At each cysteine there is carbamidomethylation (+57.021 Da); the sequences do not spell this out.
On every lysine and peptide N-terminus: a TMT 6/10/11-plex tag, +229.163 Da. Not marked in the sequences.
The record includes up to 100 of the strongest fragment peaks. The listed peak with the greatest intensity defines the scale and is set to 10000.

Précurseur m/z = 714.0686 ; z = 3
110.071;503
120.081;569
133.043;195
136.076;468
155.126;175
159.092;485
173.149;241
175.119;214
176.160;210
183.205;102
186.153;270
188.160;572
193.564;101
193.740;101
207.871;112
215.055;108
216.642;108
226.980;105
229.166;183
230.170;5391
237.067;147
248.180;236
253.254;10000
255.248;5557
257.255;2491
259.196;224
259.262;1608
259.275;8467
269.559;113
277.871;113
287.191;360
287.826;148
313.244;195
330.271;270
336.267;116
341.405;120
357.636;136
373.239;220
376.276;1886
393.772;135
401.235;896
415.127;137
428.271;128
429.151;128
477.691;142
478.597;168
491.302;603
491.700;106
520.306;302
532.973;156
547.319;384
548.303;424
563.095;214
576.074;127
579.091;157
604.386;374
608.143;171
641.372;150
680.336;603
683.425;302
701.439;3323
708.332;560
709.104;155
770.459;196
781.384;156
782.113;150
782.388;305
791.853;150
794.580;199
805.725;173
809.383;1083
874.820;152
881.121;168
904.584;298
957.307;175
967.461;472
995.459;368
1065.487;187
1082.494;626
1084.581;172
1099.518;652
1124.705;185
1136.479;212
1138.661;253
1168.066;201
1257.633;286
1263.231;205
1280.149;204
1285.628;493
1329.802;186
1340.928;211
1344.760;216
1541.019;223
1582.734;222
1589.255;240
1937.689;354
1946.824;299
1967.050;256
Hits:
#1 GNFCTWSKPLDK - 99%
Mods: only the fixed ones | Intensity explained: 31% | Species: Mytilus galloprovincialis | Measured neutral mass: 2139.184 Da | Specificity: one end was not made by the enzyme | Order taken from the database: none
Marked peaks:
mz,ion
120.081,imm(F)
133.043,imm(C(cam))
159.092,imm(W)
230.170,whole tag
259.196,a1
287.191,b1
373.239,a2
376.276,y1
401.235,b2
491.302,y2
520.306,a3
548.303,b3
604.386,y3
680.336,a4
683.425,y4-18
701.439,y4
708.332,b4
781.384,a5
809.383,b5
967.461,a6
995.459,b6
1082.494,b7

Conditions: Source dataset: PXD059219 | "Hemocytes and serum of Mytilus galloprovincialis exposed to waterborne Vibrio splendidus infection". Sample from Mytilus galloprovincialis. Conditions of this sample: run type: fraction series; material: hemocytes; tmt mix: 5 control and 5 Vibrio splendidus infected pools; fraction: high pH fraction 8. Digestion protease: trypsin. Data were collected on LTQ Orbitrap Elite.